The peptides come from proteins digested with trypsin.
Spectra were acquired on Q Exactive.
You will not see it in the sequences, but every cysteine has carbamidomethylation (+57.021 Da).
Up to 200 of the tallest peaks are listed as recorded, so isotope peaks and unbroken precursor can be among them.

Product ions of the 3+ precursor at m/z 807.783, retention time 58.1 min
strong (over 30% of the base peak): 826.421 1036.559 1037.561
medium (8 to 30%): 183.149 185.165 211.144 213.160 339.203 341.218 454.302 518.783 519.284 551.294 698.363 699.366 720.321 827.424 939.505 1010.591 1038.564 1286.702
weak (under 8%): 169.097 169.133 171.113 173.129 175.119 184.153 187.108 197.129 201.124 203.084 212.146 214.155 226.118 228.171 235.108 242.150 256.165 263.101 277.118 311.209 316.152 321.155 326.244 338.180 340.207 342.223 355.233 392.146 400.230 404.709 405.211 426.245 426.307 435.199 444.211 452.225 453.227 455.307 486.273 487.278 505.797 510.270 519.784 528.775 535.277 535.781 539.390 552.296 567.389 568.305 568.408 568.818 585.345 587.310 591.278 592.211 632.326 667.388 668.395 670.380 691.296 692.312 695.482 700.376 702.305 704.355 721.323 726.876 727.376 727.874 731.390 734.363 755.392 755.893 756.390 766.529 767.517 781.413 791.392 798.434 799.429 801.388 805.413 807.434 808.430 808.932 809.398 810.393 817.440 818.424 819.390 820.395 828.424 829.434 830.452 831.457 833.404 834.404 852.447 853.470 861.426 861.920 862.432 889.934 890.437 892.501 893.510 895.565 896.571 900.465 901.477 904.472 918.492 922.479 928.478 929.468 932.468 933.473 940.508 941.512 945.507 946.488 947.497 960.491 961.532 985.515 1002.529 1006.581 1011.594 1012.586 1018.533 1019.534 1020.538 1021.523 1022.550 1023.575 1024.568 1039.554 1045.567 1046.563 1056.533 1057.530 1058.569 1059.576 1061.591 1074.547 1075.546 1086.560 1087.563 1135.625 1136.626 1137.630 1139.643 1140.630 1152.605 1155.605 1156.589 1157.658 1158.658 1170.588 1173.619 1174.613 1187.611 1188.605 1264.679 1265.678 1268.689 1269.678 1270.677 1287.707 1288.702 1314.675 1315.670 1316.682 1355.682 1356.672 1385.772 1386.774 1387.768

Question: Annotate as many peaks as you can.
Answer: internal VP-28 = 169.133 | y1 = 175.119 | internal PL-28 = 183.149 | internal PL-28 M+1 = 184.153 | a2 = 185.165 | internal VP = 197.129 | internal PL = 211.144 | internal PL M+1 = 212.146 | b2 = 213.160 | internal IQ-28 = 214.155 | internal DF-28 = 235.108 | internal IQ = 242.150 | internal DF = 263.101 | internal FE = 277.118 | y2-17 = 321.155 | y2 = 338.180 | internal PLQ = 339.203 | internal PLQ M+1 = 340.207 | b3 = 341.218 | b3 M+1 = 342.223 | internal IQL = 355.233 | internal EDF = 392.146 | a4 = 426.307 | y3-17 = 435.199 | internal KAED = 444.211 | y3 = 452.225 | y3 M+1 = 453.227 | b4 = 454.302 | b4 M+1 = 455.307 | internal PLQF = 486.273 | internal PLQF M+1 = 487.278 | b9^2 = 505.797 | y8-17^2 = 510.270 | y8^2 = 518.783 | y8^2 M+1 = 519.284 | y8^2 M+2 = 519.784 | a5 = 539.390 | y4 = 551.294 | y4 M+1 = 552.296 | b5 = 567.389 | b6 = 695.482 | y5 = 698.363 | y5 M+1 = 699.366 | y5 M+2 = 700.376 | y6-17 = 809.398 | y6 = 826.421 | y6 M+1 = 827.424 | y6 M+2 = 828.424 | y6 M+3 = 829.434 | b8 = 895.565 | b8 M+1 = 896.571 | y7-17 = 922.479 | y7 = 939.505 | y7 M+1 = 940.508 | y7 M+2 = 941.512 | b9 = 1010.591 | b9 M+1 = 1011.594 | y8-17 = 1019.534 | y8-17 M+1 = 1020.538 | y8 = 1036.559 | y8 M+1 = 1037.561 | y8 M+2 = 1038.564 | y9 = 1135.625 | y9 M+1 = 1136.626 | y9 M+2 = 1137.630 | b10-18 = 1139.643 | b10-17 = 1140.630 | b10 = 1157.658 | b10 M+1 = 1158.658 | y10 = 1264.679 | y10 M+1 = 1265.678 | b11-18 = 1268.689 | b11 = 1286.702 | b11 M+1 = 1287.707 | b11 M+2 = 1288.702 | b12 = 1385.772 | b12 M+1 = 1386.774 | b12 M+2 = 1387.768

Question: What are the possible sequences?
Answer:
- VIQLLKAEDFEVPLQFVNYR (prob. 90%)

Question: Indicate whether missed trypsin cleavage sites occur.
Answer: n = 1; after K6.